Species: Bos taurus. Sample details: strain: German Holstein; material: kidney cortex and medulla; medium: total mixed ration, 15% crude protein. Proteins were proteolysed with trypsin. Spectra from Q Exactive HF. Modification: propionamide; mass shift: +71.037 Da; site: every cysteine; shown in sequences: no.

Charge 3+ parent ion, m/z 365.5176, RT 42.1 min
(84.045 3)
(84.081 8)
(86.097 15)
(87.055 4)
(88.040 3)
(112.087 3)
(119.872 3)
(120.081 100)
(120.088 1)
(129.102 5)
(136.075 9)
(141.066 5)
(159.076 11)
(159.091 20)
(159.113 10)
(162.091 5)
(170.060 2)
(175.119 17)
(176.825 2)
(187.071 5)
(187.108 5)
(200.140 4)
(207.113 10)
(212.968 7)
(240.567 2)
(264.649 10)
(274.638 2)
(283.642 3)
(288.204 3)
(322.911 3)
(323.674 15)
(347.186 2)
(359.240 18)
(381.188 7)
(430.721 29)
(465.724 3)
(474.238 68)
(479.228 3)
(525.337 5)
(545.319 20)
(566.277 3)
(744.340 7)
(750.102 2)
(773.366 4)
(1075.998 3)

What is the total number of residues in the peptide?
Its length is 8 residues.

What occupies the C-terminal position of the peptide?
Arginine [R].

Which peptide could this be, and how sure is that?
#1 FSVDRWER 0.99

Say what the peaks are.
y1	175.119
y4^2	323.674
y5^2	381.188
y6^2	430.721
y7^2	474.238
y5-NH3	744.340
y7-NH3^2	465.724
b6-H2O	773.366
a2	207.113
internal SV-CO	159.113
internal SV	187.108
immonium E-H2O	84.045
immonium D	88.040
immonium R-NH3	112.087
immonium F	120.081
immonium W	159.091

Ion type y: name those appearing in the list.
y1, y4, y5, y6 and y7.

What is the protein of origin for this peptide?
Oxygen-dependent coproporphyrinogen-III oxidase, mitochondrial (CPOX, E1BKY9), residues 171 to 178.

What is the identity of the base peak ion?
The peak at m/z 120.081 is assigned to immonium F, which represents the immonium ion of phenylalanine.

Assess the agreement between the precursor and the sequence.
The calculated m/z equals 365.5174; accordingly, the error equals +0.4 ppm.